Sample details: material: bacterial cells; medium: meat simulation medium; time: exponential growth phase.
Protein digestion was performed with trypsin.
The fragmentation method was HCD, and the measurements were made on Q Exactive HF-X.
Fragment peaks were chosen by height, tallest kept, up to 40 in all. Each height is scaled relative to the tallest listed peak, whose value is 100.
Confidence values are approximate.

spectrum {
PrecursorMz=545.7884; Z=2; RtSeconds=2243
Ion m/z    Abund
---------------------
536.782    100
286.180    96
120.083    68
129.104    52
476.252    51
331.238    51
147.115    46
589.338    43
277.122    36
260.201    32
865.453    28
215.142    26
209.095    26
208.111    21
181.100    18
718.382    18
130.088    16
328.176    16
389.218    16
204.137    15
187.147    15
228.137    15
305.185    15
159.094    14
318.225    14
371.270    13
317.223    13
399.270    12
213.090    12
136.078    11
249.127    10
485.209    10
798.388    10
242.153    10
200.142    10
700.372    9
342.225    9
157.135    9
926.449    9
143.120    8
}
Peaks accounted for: 536.782 (precursor-H2O²⁺) | 120.083 (immonium F) | 129.104 (y1-H2O) | 476.252 (y5) | 147.115 (y1) | 589.338 (y6) | 277.122 (internal-FE) | 865.453 (y8) | 209.095 (b2-NH3) | 208.111 (b2-H2O) | 718.382 (y7) | 130.088 (y1-NH3) | 389.218 (y4) | 249.127 (internal-FE-CO) | 485.209 (b4-NH3) | 798.388 (b8-H2O) | 700.372 (y7-H2O) | 926.449 (b9-H2O)
Proposed peptide: QPFELSGGQK 99%
Mods: none | Formula: C48H75N13O16 | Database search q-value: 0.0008 | Order not fixed by the main ion series: Q1-P2, G7-Q9